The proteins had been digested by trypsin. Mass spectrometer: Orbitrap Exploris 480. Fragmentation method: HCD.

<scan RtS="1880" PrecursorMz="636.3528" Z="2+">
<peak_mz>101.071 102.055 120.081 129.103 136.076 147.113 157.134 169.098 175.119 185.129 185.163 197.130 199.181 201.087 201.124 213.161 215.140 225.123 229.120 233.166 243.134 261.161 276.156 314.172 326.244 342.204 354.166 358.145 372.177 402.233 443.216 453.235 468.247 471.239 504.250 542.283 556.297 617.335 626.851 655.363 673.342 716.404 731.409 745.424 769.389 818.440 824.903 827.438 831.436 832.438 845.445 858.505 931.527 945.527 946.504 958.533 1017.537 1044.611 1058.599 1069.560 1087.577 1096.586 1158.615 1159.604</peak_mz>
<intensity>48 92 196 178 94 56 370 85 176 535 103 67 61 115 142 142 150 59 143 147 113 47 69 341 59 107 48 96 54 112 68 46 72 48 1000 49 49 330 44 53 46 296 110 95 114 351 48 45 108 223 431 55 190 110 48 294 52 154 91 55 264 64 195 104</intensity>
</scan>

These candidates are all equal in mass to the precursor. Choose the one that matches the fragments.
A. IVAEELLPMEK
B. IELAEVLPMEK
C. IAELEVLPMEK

C, peptide IAELEVLPMEK.

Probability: 0.99
Labelled peaks:
ion	m/z
imm E	102.06
y1-H2O	129.10
y1	147.11
a2	157.13
b2	185.13
int. AE	201.09
int. EV-CO	201.12
int. VL	213.16
int. EL-CO	215.14
int. EL-H2O	225.12
int. EV	229.12
int. EL	243.13
y2	276.16
b3	314.17
int. LEV	342.20
int. ELE-H2O	354.17
int. PME	358.15
int. ELE	372.18
int. AELE	443.22
y4	504.25
b5	556.30
y5	617.34
b6	655.36
y6	716.40
y7-H2O	827.44
y7	845.45
y8	958.53
y9-H2O	1069.56
y9	1087.58
y10	1158.62